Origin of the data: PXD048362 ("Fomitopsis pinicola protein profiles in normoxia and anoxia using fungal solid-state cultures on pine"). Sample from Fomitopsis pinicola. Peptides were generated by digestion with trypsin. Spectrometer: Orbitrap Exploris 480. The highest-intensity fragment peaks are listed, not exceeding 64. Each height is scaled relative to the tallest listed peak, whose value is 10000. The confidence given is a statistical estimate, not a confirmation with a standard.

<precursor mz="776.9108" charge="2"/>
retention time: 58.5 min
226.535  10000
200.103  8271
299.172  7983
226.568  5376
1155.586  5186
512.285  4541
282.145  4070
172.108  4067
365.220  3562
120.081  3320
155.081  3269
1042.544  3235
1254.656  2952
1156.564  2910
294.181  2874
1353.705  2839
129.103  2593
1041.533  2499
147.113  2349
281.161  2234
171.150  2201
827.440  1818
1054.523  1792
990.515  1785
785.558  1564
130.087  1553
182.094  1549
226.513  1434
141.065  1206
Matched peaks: 147.113: y1, 294.181: y2, 365.220: y3, 1155.586: y10, 1254.656: y11, 1353.705: y12, 200.103: b2, 299.172: b3, 512.285: b5, 1041.533: b10, 129.103: y1-H2O, 130.087: y1-NH3, 182.094: b2-H2O, 281.161: b3-H2O, 282.145: b3-NH3, 172.108: a2, 120.081: imm(F), 1042.544: b10 isotope
Putative IDs:
1. QAVVNSQNTVFAFK (very high)
Modifications: none | Formula: C70H109N19O21 | Monoisotopic mass: 1551.8045 Da | Precursor mass error: +1.6 ppm | Intensity explained: 66% | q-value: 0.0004 | Source protein: Iron-sulfur cluster biogenesis chaperone, mitochondrial (FOMPIDRAFT_1044710, S8G810) | Precursor neutral mass: 1551.807 Da | Residues the ladder does not order: Q1-A2, S6-V10